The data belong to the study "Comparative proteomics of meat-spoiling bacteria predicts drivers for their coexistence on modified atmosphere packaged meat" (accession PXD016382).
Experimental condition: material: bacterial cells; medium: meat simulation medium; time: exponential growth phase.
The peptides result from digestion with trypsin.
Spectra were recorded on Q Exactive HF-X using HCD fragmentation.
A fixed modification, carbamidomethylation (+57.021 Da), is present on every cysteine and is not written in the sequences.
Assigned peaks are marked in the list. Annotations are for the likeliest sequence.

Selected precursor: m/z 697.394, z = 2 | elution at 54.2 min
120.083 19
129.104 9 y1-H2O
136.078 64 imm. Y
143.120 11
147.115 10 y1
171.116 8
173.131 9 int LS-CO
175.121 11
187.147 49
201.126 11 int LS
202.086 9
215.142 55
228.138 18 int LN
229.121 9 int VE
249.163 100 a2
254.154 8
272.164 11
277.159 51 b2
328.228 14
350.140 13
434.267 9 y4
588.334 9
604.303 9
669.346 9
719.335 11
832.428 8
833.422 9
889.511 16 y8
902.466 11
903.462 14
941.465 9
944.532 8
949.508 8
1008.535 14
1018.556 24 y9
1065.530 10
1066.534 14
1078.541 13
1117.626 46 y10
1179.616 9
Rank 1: YIVEDLNLSLSK (fairly confident, 90%)
Elemental formula: C63H104N14O21
Monoisotopic mass: 1392.7500 Da
Explained intensity: 50%
Protein match: ABC transporter ATP-binding protein (fecE, A0A1D2K9J8)
Organism: Brochothrix thermosphacta
Order not shown by the fragments: Y1-I2, D5-L8, S9-S11